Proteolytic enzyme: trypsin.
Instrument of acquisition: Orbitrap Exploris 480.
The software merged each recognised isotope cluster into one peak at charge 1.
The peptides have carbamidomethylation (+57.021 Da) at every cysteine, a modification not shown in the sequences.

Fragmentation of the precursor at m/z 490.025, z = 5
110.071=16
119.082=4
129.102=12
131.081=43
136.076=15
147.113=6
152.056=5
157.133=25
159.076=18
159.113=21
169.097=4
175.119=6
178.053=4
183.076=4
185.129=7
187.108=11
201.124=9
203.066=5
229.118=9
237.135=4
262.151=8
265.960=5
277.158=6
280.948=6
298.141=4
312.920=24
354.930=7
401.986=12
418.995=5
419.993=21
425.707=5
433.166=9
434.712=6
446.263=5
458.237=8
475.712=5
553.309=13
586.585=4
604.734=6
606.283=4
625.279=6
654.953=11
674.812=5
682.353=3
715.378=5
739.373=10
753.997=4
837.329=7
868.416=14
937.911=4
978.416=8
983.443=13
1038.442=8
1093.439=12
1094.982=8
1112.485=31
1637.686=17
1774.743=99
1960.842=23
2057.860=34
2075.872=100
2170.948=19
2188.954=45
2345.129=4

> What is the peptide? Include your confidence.
- VSALN(+0.98)SVHCEHVEDEGESRYK: fairly high

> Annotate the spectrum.
110.071: imm. H
129.102: y1-H2O
131.081: int(SA-CO)
136.076: imm. Y
147.113: y1
157.133: int(AL-CO)
159.076: int(SA)
159.113: a2
169.097: b2-H2O
185.129: int(AL)
187.108: b2
201.124: int(LN(+0.98)-CO)
203.066: int(N(+0.98)S)
229.118: int(LN(+0.98))
237.135: int(VH)
277.158: y4 2+
425.707: y7-H2O 2+
434.712: y7 2+
553.309: y4
606.283: y10 2+
625.279: y15 3+
674.812: y11 2+
682.353: y5
739.373: y6
753.997: y19 3+
868.416: y7
983.443: y8
1038.442: y17 2+
1094.982: y18 2+
1112.485: y9
1637.686: y13
1774.743: y14
1960.842: y16
2057.860: y17-H2O
2075.872: y17
2170.948: y18-H2O
2188.954: y18